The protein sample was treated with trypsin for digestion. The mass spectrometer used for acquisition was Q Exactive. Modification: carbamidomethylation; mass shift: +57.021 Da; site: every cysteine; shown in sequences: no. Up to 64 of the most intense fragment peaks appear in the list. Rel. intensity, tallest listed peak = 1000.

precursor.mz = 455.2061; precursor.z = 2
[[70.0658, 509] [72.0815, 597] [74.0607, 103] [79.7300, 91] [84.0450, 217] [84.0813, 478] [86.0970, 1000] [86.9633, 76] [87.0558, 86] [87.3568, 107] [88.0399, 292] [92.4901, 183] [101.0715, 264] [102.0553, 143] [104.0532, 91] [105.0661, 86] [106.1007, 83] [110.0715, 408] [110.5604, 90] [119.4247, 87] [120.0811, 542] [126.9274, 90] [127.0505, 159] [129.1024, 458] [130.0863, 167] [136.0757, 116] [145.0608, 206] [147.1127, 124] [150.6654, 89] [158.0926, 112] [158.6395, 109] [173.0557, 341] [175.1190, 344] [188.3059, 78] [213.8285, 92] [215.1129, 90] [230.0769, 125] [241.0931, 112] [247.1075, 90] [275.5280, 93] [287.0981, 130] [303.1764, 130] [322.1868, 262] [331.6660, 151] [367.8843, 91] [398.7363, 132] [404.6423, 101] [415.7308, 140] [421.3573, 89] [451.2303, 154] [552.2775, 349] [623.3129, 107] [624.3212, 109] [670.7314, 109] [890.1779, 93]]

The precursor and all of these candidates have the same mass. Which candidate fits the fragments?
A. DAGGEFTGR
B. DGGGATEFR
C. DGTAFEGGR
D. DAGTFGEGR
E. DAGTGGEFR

Final answer: B, DGGGATEFR.

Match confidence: 0.99
Peak identities:
120.0811,imm F
552.2775,y(4)
175.1190,y(1)
173.0557,b(2)
88.0399,a(1)
322.1868,y(2)
84.0450,imm E-H2O
145.0608,a(2)
451.2303,y(3)
331.6660,y(6)-H2O++
102.0553,imm E
287.0981,b(4)
230.0769,b(3)
158.0926,y(1)-NH3
623.3129,y(5)
74.0607,imm T